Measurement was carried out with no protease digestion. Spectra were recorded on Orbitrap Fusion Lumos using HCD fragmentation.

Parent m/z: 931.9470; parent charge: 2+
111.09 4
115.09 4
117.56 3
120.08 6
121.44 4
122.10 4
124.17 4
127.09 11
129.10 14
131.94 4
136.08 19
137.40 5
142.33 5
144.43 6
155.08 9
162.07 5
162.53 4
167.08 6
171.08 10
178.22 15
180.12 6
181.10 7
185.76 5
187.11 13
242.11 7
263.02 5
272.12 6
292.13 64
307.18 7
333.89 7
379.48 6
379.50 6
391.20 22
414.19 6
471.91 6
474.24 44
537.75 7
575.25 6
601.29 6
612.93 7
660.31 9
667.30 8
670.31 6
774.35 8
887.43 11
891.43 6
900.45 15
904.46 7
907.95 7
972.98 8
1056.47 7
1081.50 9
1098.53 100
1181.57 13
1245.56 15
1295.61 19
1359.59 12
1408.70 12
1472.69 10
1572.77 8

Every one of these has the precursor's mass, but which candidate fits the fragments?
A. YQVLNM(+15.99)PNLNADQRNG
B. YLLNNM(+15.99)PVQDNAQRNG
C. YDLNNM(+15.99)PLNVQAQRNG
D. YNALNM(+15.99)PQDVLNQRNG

Answer: A
b and y ions with a match: 10 for A, 5 for B, 1 for C and 1 for D.

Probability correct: 0.99
Ions assigned:
m/z 474.24: y4
m/z 660.31: y6
m/z 774.35: y7
m/z 887.43: y8
m/z 1098.53: y10
m/z 1245.56: y11
m/z 1359.59: y12
m/z 1472.69: y13
m/z 292.13: b2
m/z 391.20: b3
m/z 1081.50: y10-17
m/z 1181.57: y11-64
m/z 1295.61: y12-64
m/z 1408.70: y13-64
m/z 601.29: b5-17
m/z 136.08: Y immonium